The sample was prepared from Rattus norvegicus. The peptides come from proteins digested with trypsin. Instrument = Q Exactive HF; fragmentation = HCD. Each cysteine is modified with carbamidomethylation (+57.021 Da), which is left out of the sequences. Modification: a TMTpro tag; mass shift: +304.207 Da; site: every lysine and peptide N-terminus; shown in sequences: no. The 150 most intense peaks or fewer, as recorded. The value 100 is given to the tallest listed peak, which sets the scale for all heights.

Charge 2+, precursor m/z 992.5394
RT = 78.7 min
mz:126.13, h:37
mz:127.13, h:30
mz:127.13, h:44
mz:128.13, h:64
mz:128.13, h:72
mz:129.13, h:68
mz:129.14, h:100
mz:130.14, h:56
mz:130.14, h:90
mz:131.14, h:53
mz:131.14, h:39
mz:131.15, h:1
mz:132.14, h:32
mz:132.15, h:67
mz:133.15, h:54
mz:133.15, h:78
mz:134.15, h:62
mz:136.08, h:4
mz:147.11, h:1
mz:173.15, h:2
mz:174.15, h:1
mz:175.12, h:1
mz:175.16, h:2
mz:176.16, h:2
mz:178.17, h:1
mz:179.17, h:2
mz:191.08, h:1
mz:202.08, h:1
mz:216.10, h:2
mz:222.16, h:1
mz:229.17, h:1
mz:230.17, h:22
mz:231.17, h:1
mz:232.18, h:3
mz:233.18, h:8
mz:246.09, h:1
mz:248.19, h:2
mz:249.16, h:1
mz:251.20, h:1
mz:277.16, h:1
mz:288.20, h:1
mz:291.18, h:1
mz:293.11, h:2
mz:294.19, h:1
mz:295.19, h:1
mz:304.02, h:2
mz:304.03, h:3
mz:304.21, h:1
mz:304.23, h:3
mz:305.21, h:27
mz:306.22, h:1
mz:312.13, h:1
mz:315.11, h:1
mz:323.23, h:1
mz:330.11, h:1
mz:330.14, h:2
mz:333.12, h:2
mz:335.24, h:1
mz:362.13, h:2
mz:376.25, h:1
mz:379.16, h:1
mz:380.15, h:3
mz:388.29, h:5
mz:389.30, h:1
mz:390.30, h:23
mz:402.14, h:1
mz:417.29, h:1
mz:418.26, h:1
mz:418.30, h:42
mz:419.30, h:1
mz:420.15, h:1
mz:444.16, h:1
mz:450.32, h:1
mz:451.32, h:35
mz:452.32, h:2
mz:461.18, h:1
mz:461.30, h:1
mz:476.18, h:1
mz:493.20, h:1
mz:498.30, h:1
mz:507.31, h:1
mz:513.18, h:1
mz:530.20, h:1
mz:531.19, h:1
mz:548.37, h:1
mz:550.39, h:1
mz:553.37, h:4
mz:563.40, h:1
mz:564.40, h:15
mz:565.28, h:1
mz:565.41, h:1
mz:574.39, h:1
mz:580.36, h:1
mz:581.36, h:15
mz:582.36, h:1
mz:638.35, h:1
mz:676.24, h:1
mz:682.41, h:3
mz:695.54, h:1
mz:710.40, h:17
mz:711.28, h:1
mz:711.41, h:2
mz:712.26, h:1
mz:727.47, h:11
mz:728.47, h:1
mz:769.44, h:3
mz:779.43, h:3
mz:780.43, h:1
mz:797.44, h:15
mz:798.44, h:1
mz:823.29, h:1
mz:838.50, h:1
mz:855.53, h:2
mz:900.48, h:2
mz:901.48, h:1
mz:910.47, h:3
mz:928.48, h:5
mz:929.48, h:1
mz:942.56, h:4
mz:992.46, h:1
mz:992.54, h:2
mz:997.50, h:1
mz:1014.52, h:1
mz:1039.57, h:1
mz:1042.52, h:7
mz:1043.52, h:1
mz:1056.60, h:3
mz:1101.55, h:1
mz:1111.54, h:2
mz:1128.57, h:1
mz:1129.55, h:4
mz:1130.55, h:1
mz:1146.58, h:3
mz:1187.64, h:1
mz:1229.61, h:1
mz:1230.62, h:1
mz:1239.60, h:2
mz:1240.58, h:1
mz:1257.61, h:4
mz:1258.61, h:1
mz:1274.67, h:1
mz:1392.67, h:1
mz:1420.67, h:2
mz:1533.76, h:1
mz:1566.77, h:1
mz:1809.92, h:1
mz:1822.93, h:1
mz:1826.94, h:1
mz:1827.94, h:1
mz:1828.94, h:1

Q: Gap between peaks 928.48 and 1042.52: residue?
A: A gap of 114.04 fits asparagine (N), residue mass 114.04.

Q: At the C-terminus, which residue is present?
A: K, that is, lysine.

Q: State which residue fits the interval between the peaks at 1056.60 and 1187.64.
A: Between the peaks lies a gap of 131.04, matching methionine (M), for which the residue mass is 131.04.

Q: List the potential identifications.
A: LYESMNSQYLK, probability 0.99

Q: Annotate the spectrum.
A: y_1 451.32; y_2 564.40; y_3 727.47; y_4 855.53; y_5 942.56; y_6 1056.60; y_7 1187.64; y_8 1274.67; y_10 1566.77; b_1 418.30; b_2 581.36; b_3 710.40; b_4 797.44; b_5 928.48; b_6 1042.52; b_7 1129.55; b_8 1257.61; b_9 1420.67; b_10 1533.76; y_4-NH3 838.50; y_6-NH3 1039.57; b_4-H2O 779.43; b_5-H2O 910.47; b_7-H2O 1111.54; b_8-H2O 1239.60; b_8-NH3 1240.58; a_1 390.30; a_2 553.37; a_3 682.41; a_4 769.44; a_5 900.48; a_6 1014.52; a_7 1101.55; a_8 1229.61; a_9 1392.67; precursor++ 992.54; int(NS) 202.08; int(SQ) 216.10; int(MN) 246.09; int(YL-CO) 249.16; int(YL) 277.16; int(YE) 293.11; int(NSQ-H2O) 312.13; int(SMN-H2O) 315.11; int(NSQ) 330.14; int(SMN) 333.12; int(YES-H2O) 362.13; int(SQY) 379.16; int(YES) 380.15; int(SMNS) 420.15; int(MNSQ) 461.18; int(NSQY) 493.20; immonium Y 136.08; tag ion 305.21; tag reporter 126.13; tag reporter 127.13; tag reporter 127.13; tag reporter 128.13; tag reporter 128.13; tag reporter 129.13; tag reporter 129.14; tag reporter 130.14; tag reporter 130.14; tag reporter 131.14; tag reporter 131.14; tag reporter 131.15; tag reporter 132.14; tag reporter 132.15; tag reporter 133.15; tag reporter 133.15; tag reporter 134.15; tag ion isotope 306.22; b_1 isotope 419.30; y_1 isotope 452.32; y_2 isotope 565.41; b_2 isotope 582.36; b_3 isotope 711.41; y_3 isotope 728.47; b_4-H2O isotope 780.43; b_4 isotope 798.44; a_5 isotope 901.48; b_5 isotope 929.48; b_6 isotope 1043.52; b_7 isotope 1130.55; a_8 isotope 1230.62; b_8 isotope 1258.61

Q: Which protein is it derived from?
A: Carboxypeptidase (Ctsa, A6JXC2), residues 386 to 396; the same sequence is also encoded elsewhere (other genes: 1).